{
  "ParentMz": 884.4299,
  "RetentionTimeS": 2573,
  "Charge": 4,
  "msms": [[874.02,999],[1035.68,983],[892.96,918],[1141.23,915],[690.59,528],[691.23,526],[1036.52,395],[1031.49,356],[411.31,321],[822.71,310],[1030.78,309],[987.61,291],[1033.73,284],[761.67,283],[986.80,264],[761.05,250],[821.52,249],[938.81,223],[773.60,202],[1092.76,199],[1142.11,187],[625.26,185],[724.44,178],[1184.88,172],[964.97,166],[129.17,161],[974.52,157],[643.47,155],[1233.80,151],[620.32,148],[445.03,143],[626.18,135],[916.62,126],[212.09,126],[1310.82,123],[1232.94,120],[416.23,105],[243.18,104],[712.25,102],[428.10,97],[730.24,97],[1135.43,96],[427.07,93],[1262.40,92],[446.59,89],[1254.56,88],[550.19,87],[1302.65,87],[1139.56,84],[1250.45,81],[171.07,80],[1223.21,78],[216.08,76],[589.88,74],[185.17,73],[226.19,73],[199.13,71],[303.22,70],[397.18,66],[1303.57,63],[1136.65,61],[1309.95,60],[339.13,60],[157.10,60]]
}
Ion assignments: 303.22 [y2+] | 724.44 [y6+] | 821.52 [y7+] | 411.31 [y7++] | 1135.43 [y10+] | 1250.45 [y11+] | 938.81 [y16++] | 1035.68 [y18++] | 1092.76 [y19++] | 1141.23 [y20++] | 1184.88 [y21++] | 822.71 [y22+++] | 892.96 [y25+++] | 964.97 [y27+++] | 1030.78 [y29+++] | 243.18 [b2+] | 445.03 [b4+] | 643.47 [b6+] | 730.24 [b7+] | 1254.56 [b13+] | 157.10 [y1-H2O+] | 226.19 [b2-NH3+] | 427.07 [b4-H2O+] | 428.10 [b4-NH3+] | 625.26 [b6-H2O+] | 712.25 [b7-H2O+] | 1139.56 [a12+] | 874.02 [b18++ or y24+++]
Suggested sequence: QNSDPTSEGPGPSPNPPSWVRPDNEAPPKVPQR
Estimated probability: 0.99
Competing matches: none found
Formula: C152H232N46O52; Error: -0.5 ppm; Intensity explained: 55%; Measured neutral mass: 3533.690 Da; Stretches of unproven order: Q1-N2, S3-D4, P5-T6, G9-G11, S18-P22, N24-A26, P28-P31, Q32-R33

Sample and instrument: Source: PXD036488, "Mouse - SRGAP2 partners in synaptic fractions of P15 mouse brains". Material from Mus musculus was analysed. Recorded for this sample: strain: Swiss; material: brain synaptic membrane fraction; time: postnatal day 15; extract: co-immunoprecipitation, on-bead tryptic digest. The protein sample was treated with trypsin for digestion. The instrument was Orbitrap Fusion, and the fragmentation method was HCD. Fragment tolerance: 0.5 m/z.